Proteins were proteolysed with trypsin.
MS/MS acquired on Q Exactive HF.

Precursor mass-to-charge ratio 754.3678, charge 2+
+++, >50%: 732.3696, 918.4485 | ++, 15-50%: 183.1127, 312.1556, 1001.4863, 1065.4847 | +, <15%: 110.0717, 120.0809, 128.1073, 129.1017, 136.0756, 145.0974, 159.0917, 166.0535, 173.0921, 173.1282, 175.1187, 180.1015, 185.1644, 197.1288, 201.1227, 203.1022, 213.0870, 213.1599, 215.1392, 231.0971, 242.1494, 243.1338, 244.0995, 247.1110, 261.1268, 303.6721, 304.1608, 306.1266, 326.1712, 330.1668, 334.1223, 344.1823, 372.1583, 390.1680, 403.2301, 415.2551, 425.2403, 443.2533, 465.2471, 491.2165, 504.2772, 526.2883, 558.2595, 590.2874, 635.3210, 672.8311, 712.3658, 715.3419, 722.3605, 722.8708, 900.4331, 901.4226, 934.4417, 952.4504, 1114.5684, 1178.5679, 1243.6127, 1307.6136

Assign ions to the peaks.
175.1187 -> y1 | 304.1608 -> y2 | 403.2301 -> y3 | 504.2772 -> y4 | 635.3210 -> y5 | 732.3696 -> y6 | 918.4485 -> y7 | 1065.4847 -> y8 | 1178.5679 -> y9 | 1307.6136 -> y10 | 201.1227 -> b2 | 330.1668 -> b3 | 443.2533 -> b4 | 590.2874 -> b5 | 715.3419 -> y6-17 | 900.4331 -> y7-18 | 901.4226 -> y7-17 | 1001.4863 -> y8-64 | 1114.5684 -> y9-64 | 1243.6127 -> y10-64 | 183.1127 -> b2-18 | 312.1556 -> b3-18 | 425.2403 -> b4-18 | 526.2883 -> b5-64 | 712.3658 -> b6-64 | 173.1282 -> a2 | 415.2551 -> a4 | 203.1022 -> int. TE-28 | 213.0870 -> int. TE-18 | 215.1392 -> int. EL-28 | 231.0971 -> int. TE | 243.1338 -> int. EL | 261.1268 -> int. LM(ox) | 306.1266 -> int. M(ox)W-28 | 326.1712 -> int. TEL-18 | 334.1223 -> int. M(ox)W | 344.1823 -> int. TEL | 372.1583 -> int. ELM(ox)-18 | 390.1680 -> int. ELM(ox) | 491.2165 -> int. TELM(ox) | 558.2595 -> int. PMTVE | 159.0917 -> imm W

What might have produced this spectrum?
VTELM(ox)WPMTVER (confidence 99%)